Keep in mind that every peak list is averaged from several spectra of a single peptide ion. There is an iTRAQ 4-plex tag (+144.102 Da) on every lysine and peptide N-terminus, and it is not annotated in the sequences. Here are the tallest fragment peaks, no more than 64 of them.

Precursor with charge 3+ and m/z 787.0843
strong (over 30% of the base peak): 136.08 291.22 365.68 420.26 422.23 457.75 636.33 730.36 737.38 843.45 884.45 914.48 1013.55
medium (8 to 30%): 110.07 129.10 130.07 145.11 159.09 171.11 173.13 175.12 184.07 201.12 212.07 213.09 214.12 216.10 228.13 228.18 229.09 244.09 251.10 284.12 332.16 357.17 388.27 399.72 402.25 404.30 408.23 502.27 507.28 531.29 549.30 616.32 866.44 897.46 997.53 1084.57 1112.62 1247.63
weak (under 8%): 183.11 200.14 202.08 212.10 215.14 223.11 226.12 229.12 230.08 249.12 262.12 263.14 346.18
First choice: VSGNNNIAVVYSIFTSEEK (very high, 99%)
Chemical formula: C99[13C]6H167N25[15N]2O34 | Calculated mass: 2358.2311 Da | Explained intensity: 63% | Protein: Merozoite surface protein P92 (PF92, Q8ID66) | Taxon: Plasmodium falciparum | Order not shown by the fragments: V1-N4
Fragment assignments: 136.08 Imm-Y, 145.11 cleaved tag, 171.11 int(AV), 173.13 int(SI-CO), 183.11 int(SI-H2O), 200.14 int(NI-CO), 201.12 int(SI), 223.11 int(YS-CO), 228.13 int(NI), 229.09 int(NN), 249.12 int(FT), 251.10 int(YS), 263.14 int(VY), 291.22 y1, 402.25 y2-H2O, 420.26 y2, 502.27 b4, 531.29 y3-H2O, 549.30 y3, 616.32 b5, 636.33 y4, 730.36 b6, 737.38 y5, 843.45 b7, 866.44 y6-H2O, 884.45 y6, 897.46 b8-NH3, 914.48 b8, 997.53 y7, 1013.55 b9, 1084.57 y8, 1112.62 b10, 1247.63 y9

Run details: Source species: Plasmodium falciparum. Fragmentation: HCD.